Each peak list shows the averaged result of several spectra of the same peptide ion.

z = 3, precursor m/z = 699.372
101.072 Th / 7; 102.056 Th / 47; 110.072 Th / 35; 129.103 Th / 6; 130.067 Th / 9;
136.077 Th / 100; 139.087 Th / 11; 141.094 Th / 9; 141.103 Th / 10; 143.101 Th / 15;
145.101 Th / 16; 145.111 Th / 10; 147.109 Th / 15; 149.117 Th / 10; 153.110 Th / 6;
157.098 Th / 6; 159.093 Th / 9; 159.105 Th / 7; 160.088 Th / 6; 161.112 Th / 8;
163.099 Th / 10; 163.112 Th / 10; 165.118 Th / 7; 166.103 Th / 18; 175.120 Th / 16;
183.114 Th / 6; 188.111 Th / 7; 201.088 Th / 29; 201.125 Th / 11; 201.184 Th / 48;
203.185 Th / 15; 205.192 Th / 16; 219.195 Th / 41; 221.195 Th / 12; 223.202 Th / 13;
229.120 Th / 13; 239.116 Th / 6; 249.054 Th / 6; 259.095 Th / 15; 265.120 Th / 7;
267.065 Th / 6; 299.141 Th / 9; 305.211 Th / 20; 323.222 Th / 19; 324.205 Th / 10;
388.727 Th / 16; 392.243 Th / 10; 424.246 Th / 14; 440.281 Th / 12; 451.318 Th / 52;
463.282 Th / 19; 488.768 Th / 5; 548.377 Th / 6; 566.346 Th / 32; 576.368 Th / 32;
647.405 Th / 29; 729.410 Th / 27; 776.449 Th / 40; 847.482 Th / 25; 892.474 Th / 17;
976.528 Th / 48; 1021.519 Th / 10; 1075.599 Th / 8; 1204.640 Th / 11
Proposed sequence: (itraq8)-SALAEAEVEYYDK(itraq8) 99%
Modifications: an iTRAQ 8-plex tag on the N-terminus and an iTRAQ 8-plex tag on K13 | Matched intensity: 52% | Bonds covered: 12 of 12
Annotation: 451.318 (y1); 566.346 (y2); 729.410 (y3); 892.474 (y4); 1021.519 (y5); 392.243 (b1); 463.282 (b2); 576.368 (b3); 647.405 (b4); 776.449 (b5); 847.482 (b6); 976.528 (b7); 1075.599 (b8); 1204.640 (b9); 548.377 (a3); 201.088 (internal AE); 201.125 (internal EV-28); 229.120 (internal EV); 102.056 (E immonium); 136.077 (Y immonium); 305.211 (whole tag)

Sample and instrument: The biological material was derived from Escherichia coli. Fragmented by HCD.